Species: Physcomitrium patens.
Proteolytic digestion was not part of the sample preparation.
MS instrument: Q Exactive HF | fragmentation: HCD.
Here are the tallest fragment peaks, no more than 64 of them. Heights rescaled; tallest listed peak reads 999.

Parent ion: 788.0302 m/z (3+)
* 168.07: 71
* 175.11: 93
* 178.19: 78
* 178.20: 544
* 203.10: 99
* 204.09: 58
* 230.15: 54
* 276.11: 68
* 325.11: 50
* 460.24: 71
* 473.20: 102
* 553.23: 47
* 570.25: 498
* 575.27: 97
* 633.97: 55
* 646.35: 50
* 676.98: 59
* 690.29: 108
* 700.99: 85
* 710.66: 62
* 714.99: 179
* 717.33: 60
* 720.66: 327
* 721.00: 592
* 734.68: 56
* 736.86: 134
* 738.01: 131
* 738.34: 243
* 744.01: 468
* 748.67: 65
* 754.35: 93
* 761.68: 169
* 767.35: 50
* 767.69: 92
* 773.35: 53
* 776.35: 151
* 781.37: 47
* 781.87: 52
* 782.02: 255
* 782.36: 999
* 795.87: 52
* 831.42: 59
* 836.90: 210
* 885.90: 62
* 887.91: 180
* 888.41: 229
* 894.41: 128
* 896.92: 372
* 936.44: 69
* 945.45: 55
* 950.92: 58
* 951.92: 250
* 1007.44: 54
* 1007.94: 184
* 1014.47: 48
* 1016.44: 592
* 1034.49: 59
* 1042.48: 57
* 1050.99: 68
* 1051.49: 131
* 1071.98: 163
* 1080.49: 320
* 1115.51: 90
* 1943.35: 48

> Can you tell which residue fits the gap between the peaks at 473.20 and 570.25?
The separation is 97.05, consistent with proline (P) at residue mass 97.05.

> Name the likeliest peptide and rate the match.
TTKEDDAESRGSGVKSGSPPNEN - 0.99

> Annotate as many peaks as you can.
y4 473.20
y5 570.25
y15++ 736.86
y17++ 836.90
y18++ 894.41
y19++ 951.92
y20++ 1016.44
y21++ 1080.49
y21+++ 720.66
y22+++ 754.35
b2 203.10
b4 460.24
b5 575.27
b6 690.29
b14++ 717.33
b15++ 781.37
b18++ 896.92
b19++ 945.45
b21++ 1050.99
b22++ 1115.51
y5-NH3 553.23
y18-NH3++ 885.90
y20-H2O++ 1007.44
y20-NH3++ 1007.94
y21-NH3++ 1071.98
b18-H2O++ 887.91
b19-H2O++ 936.44
b21-NH3++ 1042.48
a2 175.11
parent-H2O+++ 782.02
parent-NH3+++ 782.36
internal TK 230.15
y21+++ isotope 721.00
b15++ isotope 781.87
b18-H2O++ isotope 888.41
b21++ isotope 1051.49